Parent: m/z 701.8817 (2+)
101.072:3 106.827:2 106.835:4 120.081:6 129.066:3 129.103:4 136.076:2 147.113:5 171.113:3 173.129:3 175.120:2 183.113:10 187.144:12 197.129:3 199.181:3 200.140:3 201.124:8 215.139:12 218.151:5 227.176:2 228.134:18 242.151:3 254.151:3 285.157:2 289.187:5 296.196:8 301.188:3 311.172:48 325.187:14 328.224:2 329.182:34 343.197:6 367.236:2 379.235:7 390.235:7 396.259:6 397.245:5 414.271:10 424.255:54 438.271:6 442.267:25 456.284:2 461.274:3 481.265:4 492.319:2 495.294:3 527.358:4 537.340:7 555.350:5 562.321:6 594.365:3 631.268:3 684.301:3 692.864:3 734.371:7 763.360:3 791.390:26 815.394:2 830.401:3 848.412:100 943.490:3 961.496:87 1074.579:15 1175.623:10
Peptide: GAVTIIGGGDTATAAK
Confidence: almost certain
Modified residues: none
Calculated mass: 1401.7464 Da
Precursor error: +1.8 ppm
Cleavages seen: 13 of 15
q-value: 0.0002
Precursor neutral mass: 1401.749 Da
What each peak is: 101.07 [a2]; 129.07 [b2]; 129.10 [y1-18]; 147.11 [y1]; 171.11 [int(AV)]; 187.14 [int(TI-28)]; 197.13 [int(TI-18)]; 199.18 [int(II-28)]; 200.14 [a3]; 201.12 [y2-17]; 215.14 [int(TI)]; 218.15 [y2]; 227.18 [int(II)]; 228.13 [b3]; 285.16 [int(IGGG)]; 289.19 [y3]; 301.19 [a4]; 311.17 [b4-18]; 328.22 [int(TII)]; 329.18 [b4]; 390.24 [y4]; 414.27 [a5]; 424.26 [b5-18]; 442.27 [b5]; 461.27 [y5]; 527.36 [a6]; 537.34 [b6-18]; 555.35 [b6]; 562.32 [y6]; 594.37 [b7-18]; 734.37 [y8]; 791.39 [y9]; 830.40 [y10-18]; 848.41 [y10]; 943.49 [y11-18]; 961.50 [y11]; 1074.58 [y12]; 1175.62 [y13]

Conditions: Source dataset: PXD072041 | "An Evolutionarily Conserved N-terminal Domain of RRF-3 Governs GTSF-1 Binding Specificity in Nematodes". Species listed for the study: Caenorhabditis briggsae and Pristionchus pacificus. The peptides come from proteins digested with trypsin. Instrument: Q Exactive Plus, HCD.